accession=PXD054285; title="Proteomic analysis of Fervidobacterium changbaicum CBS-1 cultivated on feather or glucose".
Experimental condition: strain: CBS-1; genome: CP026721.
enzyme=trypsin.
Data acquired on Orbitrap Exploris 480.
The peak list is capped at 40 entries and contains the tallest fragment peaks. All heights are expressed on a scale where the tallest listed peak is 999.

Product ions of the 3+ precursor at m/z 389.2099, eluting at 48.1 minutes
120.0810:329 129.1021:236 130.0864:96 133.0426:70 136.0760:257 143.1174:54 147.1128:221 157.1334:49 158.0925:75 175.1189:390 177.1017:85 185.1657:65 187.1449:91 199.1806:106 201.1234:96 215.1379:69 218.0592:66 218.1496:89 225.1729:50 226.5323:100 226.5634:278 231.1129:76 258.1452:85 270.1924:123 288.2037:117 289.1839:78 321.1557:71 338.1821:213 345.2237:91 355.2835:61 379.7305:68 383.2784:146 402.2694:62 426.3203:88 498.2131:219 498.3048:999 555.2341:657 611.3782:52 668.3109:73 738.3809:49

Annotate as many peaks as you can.
498.3048 b4+ | 555.2341 y4+ | 175.1189 y1+ | 136.0760 imm(Y) | 498.2131 y3+ | 338.1821 y2+ | 383.2784 b3+ | 270.1924 b2+ | 158.0925 y1-NH3+ | 321.1557 y2-NH3+ | 133.0426 imm(C(cam)) | 218.0592 int GC[Carbamidomethyl] | 355.2835 a3+

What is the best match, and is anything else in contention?
RLIDIGC[Carbamidomethyl]YR (almost certain)

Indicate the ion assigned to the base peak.
The ion b4+ accounts for m/z 498.3048: the first 4 residues (RLID), charge 1+.

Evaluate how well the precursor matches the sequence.
Since the calculated m/z is 389.2097, the error works out to +0.4 ppm.

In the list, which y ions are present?
y1, y2, y3 and y4.